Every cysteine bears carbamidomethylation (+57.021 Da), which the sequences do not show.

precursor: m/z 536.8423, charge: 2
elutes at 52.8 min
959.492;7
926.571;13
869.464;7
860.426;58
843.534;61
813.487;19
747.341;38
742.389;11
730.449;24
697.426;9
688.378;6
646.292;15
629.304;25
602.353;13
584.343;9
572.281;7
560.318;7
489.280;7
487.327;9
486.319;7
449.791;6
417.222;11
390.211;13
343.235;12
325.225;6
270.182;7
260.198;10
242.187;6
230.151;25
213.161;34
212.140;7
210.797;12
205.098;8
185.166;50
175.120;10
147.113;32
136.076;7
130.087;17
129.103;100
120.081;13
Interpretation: TKLKDNLIK (near certain, 99%)
Modified residues: none
Molecular formula: C48H89N13O14
Intensity explained: 50%
Neutral mass: 1071.670 Da
Annotated peaks:
y1 147.11
y2 260.20
y4 487.33
y5 602.35
y6 730.45
y7 843.53
y8++ 486.32
b2 230.15
b3 343.24
b7 813.49
b8 926.57
y1-H2O 129.10
y1-NH3 130.09
y2-H2O 242.19
y5-H2O 584.34
b2-H2O 212.14
b3-H2O 325.23
Probable co-eluting peptide: TRLQNQQIGPNGER [z=3] - y1 175.12, y5 572.28, y6 629.30, y7 742.39, b7 869.46

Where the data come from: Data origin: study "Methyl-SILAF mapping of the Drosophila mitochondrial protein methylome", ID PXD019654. The sample material stems from Drosophila melanogaster. Proteins were cut into peptides with trypsin. Precursors were fragmented using HCD.